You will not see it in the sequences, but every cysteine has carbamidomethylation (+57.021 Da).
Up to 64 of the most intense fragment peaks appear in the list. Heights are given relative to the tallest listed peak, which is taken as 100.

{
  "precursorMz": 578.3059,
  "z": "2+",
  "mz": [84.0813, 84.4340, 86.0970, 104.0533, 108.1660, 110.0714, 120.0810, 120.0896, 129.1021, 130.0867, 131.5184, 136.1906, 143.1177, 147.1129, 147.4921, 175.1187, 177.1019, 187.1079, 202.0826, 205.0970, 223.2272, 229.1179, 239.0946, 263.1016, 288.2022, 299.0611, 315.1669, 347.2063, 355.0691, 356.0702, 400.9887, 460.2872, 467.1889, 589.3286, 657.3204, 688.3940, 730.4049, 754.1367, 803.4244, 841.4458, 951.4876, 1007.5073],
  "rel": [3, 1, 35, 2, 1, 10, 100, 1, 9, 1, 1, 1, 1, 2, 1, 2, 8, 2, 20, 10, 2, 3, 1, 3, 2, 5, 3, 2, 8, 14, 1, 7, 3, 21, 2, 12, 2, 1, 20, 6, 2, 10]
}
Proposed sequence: SNIAIFDTFK
Certainty: strong
Elemental formula: C54H82N12O16; Calculated mass: 1154.5972 Da; Precursor error: +0.1 ppm; Matched intensity: 54%; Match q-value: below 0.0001; Protein: Uncharacterized protein (NVIE_027940, A0A060HUF9); Protein's organism: Nitrososphaera viennensis
Identified fragments: Imm-F = 120.0810 | Imm-L/I = 86.0970 | b2 = 202.0826 | y1-18 = 129.1021 | y7 = 841.4458 | Imm-K-17 = 84.0813 | b3 = 315.1669 | int FD = 263.1016 | y1 = 147.1129 | y5 = 657.3204 | y1-17 = 130.0867

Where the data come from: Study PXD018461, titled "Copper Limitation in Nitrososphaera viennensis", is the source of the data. Taxonomy: Nitrososphaera viennensis EN76. Recorded for this sample: strain: EN76; material: cells; treatment: copper limitation (TETA chelator); time: 13 days; extract: TRIzol protein extract. The protease here was trypsin. These spectra were measured on Q Exactive Plus. Note that fragments of known charge are reported as if singly charged.